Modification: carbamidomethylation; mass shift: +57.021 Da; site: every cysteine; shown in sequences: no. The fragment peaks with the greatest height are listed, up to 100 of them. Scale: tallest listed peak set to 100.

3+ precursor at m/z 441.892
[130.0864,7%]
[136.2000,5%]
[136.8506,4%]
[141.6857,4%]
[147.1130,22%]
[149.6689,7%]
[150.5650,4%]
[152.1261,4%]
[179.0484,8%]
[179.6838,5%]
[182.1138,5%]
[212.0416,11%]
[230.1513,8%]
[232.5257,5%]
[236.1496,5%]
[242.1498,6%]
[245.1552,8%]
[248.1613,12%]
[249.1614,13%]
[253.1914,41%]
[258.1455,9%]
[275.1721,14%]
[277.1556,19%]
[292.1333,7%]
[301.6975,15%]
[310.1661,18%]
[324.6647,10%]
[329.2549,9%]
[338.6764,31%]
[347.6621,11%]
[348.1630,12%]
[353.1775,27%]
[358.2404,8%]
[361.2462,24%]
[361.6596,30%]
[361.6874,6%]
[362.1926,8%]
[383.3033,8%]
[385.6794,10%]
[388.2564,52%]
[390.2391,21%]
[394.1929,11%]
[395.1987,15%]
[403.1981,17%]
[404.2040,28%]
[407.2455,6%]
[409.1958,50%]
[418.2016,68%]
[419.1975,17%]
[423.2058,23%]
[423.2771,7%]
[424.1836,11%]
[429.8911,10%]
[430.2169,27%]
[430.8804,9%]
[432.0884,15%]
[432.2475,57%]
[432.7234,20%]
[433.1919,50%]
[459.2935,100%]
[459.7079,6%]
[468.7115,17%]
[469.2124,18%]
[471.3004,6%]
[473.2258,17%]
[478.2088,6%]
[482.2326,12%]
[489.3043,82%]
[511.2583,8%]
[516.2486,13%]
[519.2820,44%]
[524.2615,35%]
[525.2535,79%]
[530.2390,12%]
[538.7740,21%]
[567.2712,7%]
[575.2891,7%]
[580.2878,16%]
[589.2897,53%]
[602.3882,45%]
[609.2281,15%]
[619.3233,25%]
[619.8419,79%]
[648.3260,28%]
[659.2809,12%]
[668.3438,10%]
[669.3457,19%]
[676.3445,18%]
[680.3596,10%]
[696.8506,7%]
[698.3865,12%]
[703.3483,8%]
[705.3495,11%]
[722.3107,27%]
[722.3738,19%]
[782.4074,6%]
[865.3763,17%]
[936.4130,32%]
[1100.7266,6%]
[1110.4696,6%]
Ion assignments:
147.1130: y1
275.1721: y2
388.2564: y3
459.2935: y4
230.1513: y4(2+)
619.3233: y5
310.1661: y5(2+)
676.3445: y6
338.6764: y6(2+)
403.1981: y7(2+)
524.2615: y9(2+)
277.1556: b2
390.2391: b3
519.2820: b4
648.3260: b5
705.3495: b6
865.3763: b7
936.4130: b8
130.0864: y1-NH3
258.1455: y2-NH3
394.1929: y7-H2O(2+)
249.1614: a2
Peptide candidates:
1) LYIEEGCAIQK | 0.99
Mods: only the fixed ones; Elemental formula: C58H94N14O19S; Share of listed intensity explained: 28%; Backbone bonds with an ion: 9 of 10; Measured neutral mass: 1322.654 Da; Order not shown by the fragments: L1-Y2

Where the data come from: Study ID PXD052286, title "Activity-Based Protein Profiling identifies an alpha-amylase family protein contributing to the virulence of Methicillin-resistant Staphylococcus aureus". The analysed material came from Staphylococcus aureus. Sample conditions: strain: USA300 JE2; material: cells; medium: tryptic soy agar with 100 mM MgCl2; time: 24 h growth; extract: streptavidin enrichment of probe-labelled proteins. Proteins were proteolysed with trypsin. Recorded with CID fragmentation (instrument: LTQ Orbitrap).